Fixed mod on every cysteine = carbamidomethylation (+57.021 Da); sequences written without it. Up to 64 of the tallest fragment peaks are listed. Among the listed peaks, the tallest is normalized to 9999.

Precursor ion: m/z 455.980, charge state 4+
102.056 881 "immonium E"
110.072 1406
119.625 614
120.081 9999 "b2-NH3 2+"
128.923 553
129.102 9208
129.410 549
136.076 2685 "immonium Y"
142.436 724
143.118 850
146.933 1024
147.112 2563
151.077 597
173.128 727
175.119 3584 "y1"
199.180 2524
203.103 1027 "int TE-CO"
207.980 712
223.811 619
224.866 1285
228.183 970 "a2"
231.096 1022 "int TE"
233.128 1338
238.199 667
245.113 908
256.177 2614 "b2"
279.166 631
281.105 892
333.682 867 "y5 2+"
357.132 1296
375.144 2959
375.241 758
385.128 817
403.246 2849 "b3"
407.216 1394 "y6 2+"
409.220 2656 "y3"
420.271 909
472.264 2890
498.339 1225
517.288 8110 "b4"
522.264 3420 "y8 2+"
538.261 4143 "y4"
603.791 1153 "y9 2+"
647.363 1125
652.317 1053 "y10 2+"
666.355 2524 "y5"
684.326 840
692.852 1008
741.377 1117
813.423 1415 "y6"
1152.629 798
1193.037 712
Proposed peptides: {"RVFNPYTEFKEFSR selected as M+1": "65%", "RVFN(+0.98)PYTEFKEFSR": "20%"}
Deamidation and a 13C precursor both add about 1 Da.
Protein: EF-hand domain-containing protein D2 (EFHD2, Q96C19) | Protein positions: 78-91

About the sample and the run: The biological source of the sample is Homo sapiens. The proteins underwent trypsin digestion. The spectra were recorded with HCD fragmentation.